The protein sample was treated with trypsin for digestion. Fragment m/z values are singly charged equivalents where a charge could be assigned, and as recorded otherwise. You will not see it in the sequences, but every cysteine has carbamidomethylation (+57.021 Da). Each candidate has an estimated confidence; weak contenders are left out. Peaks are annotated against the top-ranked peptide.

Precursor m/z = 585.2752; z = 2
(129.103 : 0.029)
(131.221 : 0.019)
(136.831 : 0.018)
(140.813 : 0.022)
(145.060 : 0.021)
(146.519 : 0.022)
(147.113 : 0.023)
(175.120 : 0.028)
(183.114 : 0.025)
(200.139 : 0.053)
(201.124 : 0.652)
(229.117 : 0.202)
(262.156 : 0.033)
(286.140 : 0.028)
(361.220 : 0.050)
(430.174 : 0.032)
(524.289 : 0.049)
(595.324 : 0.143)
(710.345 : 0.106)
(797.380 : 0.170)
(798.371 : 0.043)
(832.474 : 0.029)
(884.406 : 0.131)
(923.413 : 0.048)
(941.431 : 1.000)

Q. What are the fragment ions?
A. 175.120 = y1, 262.156 = y2, 361.220 = y3, 524.289 = y4, 595.324 = y5, 710.345 = y6, 797.380 = y7, 884.406 = y8, 941.431 = y9, 229.117 = b2, 286.140 = b3, 923.413 = y9-H2O, 201.124 = a2, 145.060 = internal GS

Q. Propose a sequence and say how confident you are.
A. DLGSSDAYVSR
ID confidence: almost certain

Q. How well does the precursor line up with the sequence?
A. -0.2 ppm, based on a calculated m/z of 585.2753.

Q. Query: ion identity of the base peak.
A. What appears at m/z 941.431 is y9, namely the last 9 residues (GSSDAYVSR), charge 1+.

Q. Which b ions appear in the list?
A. b2 and b3.

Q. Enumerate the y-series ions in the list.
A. y1, y2, y3, y4, y5, y6, y7, y8 and y9.